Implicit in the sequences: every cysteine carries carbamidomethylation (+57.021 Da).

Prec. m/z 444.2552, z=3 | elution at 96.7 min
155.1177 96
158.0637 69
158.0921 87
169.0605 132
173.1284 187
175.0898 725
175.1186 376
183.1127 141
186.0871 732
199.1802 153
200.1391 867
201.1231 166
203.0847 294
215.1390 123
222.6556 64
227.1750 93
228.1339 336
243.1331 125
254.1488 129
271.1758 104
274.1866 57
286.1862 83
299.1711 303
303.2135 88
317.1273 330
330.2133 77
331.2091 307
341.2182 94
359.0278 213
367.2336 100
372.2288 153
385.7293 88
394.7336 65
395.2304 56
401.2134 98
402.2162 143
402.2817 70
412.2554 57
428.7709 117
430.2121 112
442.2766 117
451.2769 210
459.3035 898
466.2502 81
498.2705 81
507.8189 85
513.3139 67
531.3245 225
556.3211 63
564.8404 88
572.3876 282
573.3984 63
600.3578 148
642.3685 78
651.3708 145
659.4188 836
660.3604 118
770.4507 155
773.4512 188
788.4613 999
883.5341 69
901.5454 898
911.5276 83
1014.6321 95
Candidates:
1. MANILESLGVRK - high, 99%
Mods: none | Elemental formula: C57H103N17O17S | Theoretical neutral mass: 1329.7439 Da | Cleavages seen: 10 of 11 | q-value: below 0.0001 | Source protein: Acetyl-coenzyme A synthetase (acs, Q5LSF5) | Residues: 126-137 | Measured neutral mass: 1329.744 Da
What each peak is: y2 (303.21); y3 (402.28); y4 (459.30); y5 (572.39); y6 (659.42); y6 2+ (330.21); y7 (788.46); y7 2+ (394.73); y8 (901.55); y8 2+ (451.28); y9 (1014.63); y9 2+ (507.82); y10 2+ (564.84); y11 2+ (600.36); b2 (203.08); b3 (317.13); b4 (430.21); y2-NH3 (286.19); y4-NH3 (442.28); y7-H2O (770.45); y7-H2O 2+ (385.73); y8-H2O (883.53); y10-NH3 2+ (556.32); a2 (175.09); a4 (402.22); internal AN-CO (158.09); internal SL-CO (173.13); internal SL-H2O (183.11); internal AN (186.09); internal IL-CO (199.18); internal NI-CO (200.14); internal SL (201.12); internal LE-CO (215.14); internal IL (227.18); internal NI (228.13); internal LE (243.13); internal ANI (299.17); internal NIL (341.22); internal ANIL (412.26)

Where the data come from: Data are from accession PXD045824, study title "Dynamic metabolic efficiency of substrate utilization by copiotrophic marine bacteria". The study covers Alteromonas macleodii and Ruegeria pomeroyi DSS-3. Conditions of this sample: strain: DSS-3; material: cells; medium: glucose + acetate. Digested with trypsin. What were the spectra measured on? Orbitrap Fusion.